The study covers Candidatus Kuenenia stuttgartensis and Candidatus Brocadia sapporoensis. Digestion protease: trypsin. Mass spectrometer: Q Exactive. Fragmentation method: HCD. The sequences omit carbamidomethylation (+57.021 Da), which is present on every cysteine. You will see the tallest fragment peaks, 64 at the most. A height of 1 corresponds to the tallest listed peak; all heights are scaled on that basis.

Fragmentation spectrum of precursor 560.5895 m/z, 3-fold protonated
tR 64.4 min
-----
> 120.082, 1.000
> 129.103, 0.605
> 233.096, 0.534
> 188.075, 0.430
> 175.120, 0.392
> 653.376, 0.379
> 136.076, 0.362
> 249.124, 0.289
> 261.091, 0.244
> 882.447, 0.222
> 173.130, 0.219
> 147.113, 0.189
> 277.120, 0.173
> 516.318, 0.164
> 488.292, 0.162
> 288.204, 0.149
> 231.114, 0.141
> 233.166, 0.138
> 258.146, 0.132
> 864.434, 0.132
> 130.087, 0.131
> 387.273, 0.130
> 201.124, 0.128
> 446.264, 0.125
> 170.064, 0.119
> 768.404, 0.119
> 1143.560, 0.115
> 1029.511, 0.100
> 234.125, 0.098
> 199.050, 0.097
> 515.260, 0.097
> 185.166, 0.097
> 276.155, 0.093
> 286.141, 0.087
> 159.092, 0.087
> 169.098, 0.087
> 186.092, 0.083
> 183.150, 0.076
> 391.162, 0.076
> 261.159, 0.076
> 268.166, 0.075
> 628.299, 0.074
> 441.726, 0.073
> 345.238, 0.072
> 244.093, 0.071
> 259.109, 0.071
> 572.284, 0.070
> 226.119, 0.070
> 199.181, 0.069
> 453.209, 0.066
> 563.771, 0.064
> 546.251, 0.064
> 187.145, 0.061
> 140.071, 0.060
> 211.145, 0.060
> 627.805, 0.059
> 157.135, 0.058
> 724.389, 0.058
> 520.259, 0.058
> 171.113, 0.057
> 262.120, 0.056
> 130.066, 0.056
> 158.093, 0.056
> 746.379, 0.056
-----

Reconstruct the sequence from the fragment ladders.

The precursor has m/z 560.5895 and charge 3+, which gives a neutral mass of 1678.747 Da.

y ions: C-terminus first, starting mass water plus a proton (19.018):
y1 175.120: +156.102 = R
y2 288.204: +113.084 = L/I
y3 387.273: +99.069 = V
y4 516.318: +129.045 = E
y5 653.376: +137.058 = H
y6 768.404: +115.028 = D
y7 882.447: +114.043 = N
y8 1029.511: +147.064 = F
y9 1143.560: +114.049 = N
MH+ exceeds the last y ion by 536.19, corresponding to a gap, left open

The steps fix {536.19}NFNDHEVLR, where a mass stands for residues that they leave open. L is written for L/I.

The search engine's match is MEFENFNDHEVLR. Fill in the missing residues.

536.19 = MEFE (calculated 536.194)
Its calculated mass is 1678.741 Da, and the precursor gives 1678.747.

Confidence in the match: 99%
Labelled peaks: 175.120: y1 +R, 288.204: y2 +L, 387.273: y3 +V, 516.318: y4 +E, 653.376: y5 +H, 768.404: y6 +D, 882.447: y7 +N, 441.726: y7++, 1029.511: y8 +F, 515.260: y8++, 1143.560: y9 +N, 572.284: y9++, 261.091: b2 +ME, 158.093: y1-NH3, 864.434: y7-H2O, 563.771: y9-NH3++, 627.805: y10-H2O++, 233.096: a2, 234.125: internal NF-CO, 244.093: internal EN, 249.124: internal EF-CO, 259.109: internal EF-H2O, 262.120: internal NF, 277.120: internal EF, 391.162: internal FEN, 120.082: F immonium